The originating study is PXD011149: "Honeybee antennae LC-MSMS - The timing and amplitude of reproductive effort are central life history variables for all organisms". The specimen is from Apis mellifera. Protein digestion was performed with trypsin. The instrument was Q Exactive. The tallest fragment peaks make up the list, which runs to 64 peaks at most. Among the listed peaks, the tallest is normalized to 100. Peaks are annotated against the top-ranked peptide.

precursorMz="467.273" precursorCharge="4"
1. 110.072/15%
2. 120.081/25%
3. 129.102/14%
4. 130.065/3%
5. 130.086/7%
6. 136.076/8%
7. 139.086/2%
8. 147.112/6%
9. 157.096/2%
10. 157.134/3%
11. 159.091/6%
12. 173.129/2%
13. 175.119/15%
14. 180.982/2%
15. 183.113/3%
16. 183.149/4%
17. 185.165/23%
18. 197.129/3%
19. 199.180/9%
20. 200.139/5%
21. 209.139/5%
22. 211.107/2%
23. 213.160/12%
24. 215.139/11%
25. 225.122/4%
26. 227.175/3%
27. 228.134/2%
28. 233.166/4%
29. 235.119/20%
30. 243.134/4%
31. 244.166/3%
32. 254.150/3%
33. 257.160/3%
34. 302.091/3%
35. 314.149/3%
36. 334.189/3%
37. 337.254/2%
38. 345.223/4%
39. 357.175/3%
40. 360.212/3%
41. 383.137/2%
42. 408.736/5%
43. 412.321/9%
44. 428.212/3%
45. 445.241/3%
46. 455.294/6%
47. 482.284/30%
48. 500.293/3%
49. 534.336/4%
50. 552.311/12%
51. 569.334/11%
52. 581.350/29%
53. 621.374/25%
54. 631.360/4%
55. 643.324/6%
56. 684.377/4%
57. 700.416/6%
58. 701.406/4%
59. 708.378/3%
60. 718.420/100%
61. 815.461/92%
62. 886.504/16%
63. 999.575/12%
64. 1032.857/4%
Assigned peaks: y1+ 175.119, y3+ 345.223, y4+ 482.284, y5+ 581.350, y6+ 718.420, y7+ 815.461, y8+ 886.504, y9+ 999.575, y9++ 500.293, b2+ 213.160, b4+ 455.294, b5+ 569.334, b5-NH3+ 552.311, b13-NH3++ 684.377, a2+ 185.165, internal-IL-CO 199.180, internal-NI-CO 200.139, internal-LE-CO 215.139, internal-LE-H2O 225.122, internal-IL 227.175, internal-NI 228.134, internal-PH 235.119, internal-LE 243.134, internal-PHV 334.189, internal-LEN 357.175, internal-LENA 428.212, Imm-H 110.072
Likeliest peptide: IVLENANILAPHVHGIR (99%)
Mods: none | Theoretical neutral mass: 1865.0636 Da | Explained intensity: 70% | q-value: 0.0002 | Protein match: Inositol-1-monophosphatase (LOC409693, A0A7M7R5M5) | Position in protein: 173-189 | Neutral mass: 1865.063 Da | Stretches of unproven order: I1-V2, L3-E4, A6-I8, G15-I16